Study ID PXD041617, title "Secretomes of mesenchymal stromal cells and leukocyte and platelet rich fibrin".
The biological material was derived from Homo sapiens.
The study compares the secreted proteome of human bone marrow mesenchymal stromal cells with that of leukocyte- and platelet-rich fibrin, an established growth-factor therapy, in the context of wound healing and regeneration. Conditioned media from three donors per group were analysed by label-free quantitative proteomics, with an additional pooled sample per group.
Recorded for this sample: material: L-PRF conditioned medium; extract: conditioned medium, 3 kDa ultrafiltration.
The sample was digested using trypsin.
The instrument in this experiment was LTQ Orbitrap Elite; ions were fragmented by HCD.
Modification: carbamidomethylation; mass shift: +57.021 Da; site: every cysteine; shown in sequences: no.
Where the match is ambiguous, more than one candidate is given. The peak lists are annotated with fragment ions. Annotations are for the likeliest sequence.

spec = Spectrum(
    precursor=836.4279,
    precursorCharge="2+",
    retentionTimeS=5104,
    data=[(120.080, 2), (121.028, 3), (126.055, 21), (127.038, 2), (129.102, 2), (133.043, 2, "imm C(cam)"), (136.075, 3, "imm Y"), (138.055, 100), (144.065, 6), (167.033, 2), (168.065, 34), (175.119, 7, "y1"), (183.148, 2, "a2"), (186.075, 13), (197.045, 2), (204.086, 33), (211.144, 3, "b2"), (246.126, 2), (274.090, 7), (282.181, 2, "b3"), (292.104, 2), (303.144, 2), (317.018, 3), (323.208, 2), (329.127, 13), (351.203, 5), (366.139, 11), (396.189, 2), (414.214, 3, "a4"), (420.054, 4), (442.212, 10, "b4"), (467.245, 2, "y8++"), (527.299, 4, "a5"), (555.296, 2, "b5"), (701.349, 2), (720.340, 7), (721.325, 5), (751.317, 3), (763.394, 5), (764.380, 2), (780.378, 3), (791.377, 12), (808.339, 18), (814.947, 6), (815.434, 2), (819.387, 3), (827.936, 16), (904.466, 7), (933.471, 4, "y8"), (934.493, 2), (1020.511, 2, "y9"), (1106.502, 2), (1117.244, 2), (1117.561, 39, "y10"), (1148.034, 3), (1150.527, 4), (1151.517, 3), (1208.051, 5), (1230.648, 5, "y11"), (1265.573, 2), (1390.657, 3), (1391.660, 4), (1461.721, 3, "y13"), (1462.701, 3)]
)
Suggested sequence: IPACLPSPNYVVADR, 0.99
Elemental formula: C74H118N20O22S; Monoisotopic mass: 1670.8450 Da; Precursor mass error: -2.3 ppm; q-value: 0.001; Neutral mass: 1670.841 Da